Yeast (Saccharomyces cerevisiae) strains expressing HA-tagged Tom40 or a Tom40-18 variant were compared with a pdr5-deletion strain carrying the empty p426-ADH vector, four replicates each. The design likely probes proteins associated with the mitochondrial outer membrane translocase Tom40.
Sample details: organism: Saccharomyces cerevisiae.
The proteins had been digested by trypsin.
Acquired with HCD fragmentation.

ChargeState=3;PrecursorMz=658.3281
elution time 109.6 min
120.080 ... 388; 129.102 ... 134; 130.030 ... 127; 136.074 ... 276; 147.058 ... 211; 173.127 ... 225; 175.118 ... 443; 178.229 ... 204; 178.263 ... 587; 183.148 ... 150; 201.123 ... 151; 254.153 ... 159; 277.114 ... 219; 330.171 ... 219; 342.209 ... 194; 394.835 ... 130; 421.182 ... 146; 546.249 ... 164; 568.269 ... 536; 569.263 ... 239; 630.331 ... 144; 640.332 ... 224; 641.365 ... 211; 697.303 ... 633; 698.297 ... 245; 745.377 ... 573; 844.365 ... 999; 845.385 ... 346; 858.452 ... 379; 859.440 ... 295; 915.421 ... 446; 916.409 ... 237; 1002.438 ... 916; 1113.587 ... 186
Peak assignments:
175.118 y1
421.182 y3
697.303 y5
844.365 y6
915.421 y7
1002.438 y8
745.377 b7
858.452 b8
630.331 b12-NH3(2+)
173.127 int. LS-CO
201.123 int. LS
120.080 imm. F
Likeliest peptide: AKSELSEILSAFEFMDR (confidence 0.99)
Modifications: none
Precursor error: +0.7 ppm
Bonds covered: 8 of 16
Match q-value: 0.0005
Order not fixed by the main ion series: A1-E7, E13-F14, M15-D16